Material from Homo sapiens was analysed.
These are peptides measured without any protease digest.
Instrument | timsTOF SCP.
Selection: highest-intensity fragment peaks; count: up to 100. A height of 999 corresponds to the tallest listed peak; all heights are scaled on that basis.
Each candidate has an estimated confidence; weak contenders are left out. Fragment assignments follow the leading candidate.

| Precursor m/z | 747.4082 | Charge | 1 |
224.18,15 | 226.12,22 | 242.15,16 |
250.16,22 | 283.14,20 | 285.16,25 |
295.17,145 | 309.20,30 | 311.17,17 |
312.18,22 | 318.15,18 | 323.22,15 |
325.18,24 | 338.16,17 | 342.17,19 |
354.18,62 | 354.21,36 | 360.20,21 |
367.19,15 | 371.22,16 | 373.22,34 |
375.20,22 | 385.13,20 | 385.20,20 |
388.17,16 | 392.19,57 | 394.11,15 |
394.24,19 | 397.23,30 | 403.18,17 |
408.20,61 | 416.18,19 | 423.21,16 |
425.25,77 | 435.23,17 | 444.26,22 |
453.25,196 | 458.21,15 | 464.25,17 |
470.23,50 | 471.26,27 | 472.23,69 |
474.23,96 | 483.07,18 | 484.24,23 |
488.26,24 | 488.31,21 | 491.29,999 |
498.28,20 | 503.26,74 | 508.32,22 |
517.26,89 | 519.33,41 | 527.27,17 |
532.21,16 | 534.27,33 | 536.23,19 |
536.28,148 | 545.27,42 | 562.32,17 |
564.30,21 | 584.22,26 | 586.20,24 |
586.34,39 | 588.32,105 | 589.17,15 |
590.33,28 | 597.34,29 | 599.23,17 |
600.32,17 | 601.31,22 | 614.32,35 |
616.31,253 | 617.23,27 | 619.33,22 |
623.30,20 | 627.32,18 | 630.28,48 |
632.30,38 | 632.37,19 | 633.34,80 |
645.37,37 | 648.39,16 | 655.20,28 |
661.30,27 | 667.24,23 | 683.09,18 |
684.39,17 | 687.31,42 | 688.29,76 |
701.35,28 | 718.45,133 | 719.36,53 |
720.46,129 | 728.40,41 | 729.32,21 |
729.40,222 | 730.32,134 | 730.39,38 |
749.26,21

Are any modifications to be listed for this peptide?
Negative.

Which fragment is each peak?
y2 +YL at 295.17, y3 +V at 394.24, y4 +P at 491.29, y5 +A at 562.32, y6 +G at 619.33, b5 at 354.18, b6 +V at 453.25, b7 +Y at 616.31, b6-H2O at 435.23, a6 at 425.25, a7 at 588.32, precursor-H2O at 729.40, precursor-NH3 at 730.39, int. GAP at 226.12, int. GAPV at 325.18, int. PVY at 360.20

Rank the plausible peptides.
GAGAPVYL [high, 99%]